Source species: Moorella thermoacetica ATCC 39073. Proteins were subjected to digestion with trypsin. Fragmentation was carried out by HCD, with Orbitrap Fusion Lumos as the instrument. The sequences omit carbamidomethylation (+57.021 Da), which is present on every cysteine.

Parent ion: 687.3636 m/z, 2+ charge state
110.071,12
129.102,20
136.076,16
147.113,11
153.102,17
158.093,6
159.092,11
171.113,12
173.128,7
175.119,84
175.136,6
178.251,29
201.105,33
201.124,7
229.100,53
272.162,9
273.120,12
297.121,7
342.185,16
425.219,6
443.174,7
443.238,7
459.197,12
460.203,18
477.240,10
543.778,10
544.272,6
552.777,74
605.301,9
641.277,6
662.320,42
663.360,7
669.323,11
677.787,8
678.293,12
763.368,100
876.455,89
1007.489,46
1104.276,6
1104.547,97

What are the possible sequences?
LGVPMITGQTSNR (99%)

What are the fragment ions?
y1 175.12 | y4 477.24 | y5 605.30 | y6 662.32 | y7 763.37 | y8 876.46 | y9 1007.49 | y10 1104.55 | y10²⁺ 552.78 | b2 171.11 | y1-NH3 158.09 | b2-H2O 153.10 | internal PM-CO 201.11 | internal PM 229.10 | internal ITG 272.16 | internal PMI 342.19

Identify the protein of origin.
DNA 3'-5' helicase (Moth_1918, Q2RH71), residues 443 to 455; the same sequence is also encoded elsewhere (other genes: 2).

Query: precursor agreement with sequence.
The calculated value is m/z 687.3639, and the resulting error is -0.5 ppm.